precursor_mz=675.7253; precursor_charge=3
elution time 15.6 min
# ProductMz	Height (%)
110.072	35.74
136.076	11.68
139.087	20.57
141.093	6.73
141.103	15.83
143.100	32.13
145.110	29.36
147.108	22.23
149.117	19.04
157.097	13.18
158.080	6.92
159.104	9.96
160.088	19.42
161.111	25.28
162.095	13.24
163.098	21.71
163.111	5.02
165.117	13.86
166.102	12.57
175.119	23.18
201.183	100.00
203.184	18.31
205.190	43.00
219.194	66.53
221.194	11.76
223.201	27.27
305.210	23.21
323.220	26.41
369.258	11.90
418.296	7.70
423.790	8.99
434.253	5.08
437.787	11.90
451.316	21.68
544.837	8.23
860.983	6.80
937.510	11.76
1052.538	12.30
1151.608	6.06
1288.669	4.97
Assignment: [iTRAQ8plex]-K[iTRAQ8plex]HVDASLTYINR
ID confidence: 0.90
PTMs: an iTRAQ 8-plex tag on the N-terminus and an iTRAQ 8-plex tag on K1; Calculated monoisotopic mass: 2024.1628 Da; Mass error: -4.3 ppm; Backbone bonds with an ion: 5 of 11; Order not shown by the fragments: A5-N11
Marked peaks: 110.072 H immonium; 136.076 Y immonium; 175.119 y1; 305.210 intact tag; 369.258 b1^2; 437.787 b2^2; 544.837 b4^2; 937.510 y8; 1052.538 y9; 1151.608 y10; 1288.669 y11

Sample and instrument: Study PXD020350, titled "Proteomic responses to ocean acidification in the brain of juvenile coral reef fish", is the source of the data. The sample material stems from Acanthochromis polyacanthus. Sample conditions: material: whole brain; time: juvenile, 5 weeks old; extract: protein, tryptic peptides, SCX fractionated; mixed channels: control and elevated CO2 (short-term, long-term, inter-generational) for sensitive and tolerant parental phenotypes. The protease used was trypsin. The data come from Q Exactive HF.